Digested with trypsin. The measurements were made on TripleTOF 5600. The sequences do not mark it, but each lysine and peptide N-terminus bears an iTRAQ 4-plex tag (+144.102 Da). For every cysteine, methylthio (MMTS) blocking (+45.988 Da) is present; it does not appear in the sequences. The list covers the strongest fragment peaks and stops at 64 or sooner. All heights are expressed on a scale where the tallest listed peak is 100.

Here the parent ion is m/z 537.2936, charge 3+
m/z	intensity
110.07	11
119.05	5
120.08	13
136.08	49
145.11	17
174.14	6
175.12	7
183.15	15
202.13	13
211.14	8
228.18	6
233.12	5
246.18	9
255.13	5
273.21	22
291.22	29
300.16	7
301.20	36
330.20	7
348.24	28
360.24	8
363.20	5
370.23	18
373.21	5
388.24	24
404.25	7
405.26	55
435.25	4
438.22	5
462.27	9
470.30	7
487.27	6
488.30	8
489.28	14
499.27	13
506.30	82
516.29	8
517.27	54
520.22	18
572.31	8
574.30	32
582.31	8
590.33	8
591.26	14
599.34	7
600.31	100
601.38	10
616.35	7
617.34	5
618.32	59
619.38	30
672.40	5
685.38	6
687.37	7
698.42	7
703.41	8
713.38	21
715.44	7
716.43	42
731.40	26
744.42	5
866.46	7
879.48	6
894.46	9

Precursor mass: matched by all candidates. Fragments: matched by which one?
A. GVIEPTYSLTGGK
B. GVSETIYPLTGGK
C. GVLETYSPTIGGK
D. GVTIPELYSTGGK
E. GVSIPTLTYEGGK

GVSETIYPLTGGK, candidate B. Per candidate, the matched b and y ions number 7 for A, 12 for B, 7 for C, 6 for D and 5 for E.

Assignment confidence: fairly high, 90%
Marked peaks: 202.13 = b1, 211.14 = PL internal, 273.21 = a2, 301.20 = b2, 348.24 = y2, 360.24 = a3, 370.23 = b3-H2O, 388.24 = b3, 405.26 = y3, 488.30 = y4-H2O, 489.28 = y4-NH3, 499.27 = b4-H2O, 506.30 = y4, 517.27 = b4, 590.33 = a5, 600.31 = b5-H2O, 601.38 = y5-H2O, 618.32 = b5, 619.38 = y5, 698.42 = y6-H2O, 703.41 = a6, 713.38 = b6-H2O, 716.43 = y6, 731.40 = b6, 894.46 = b7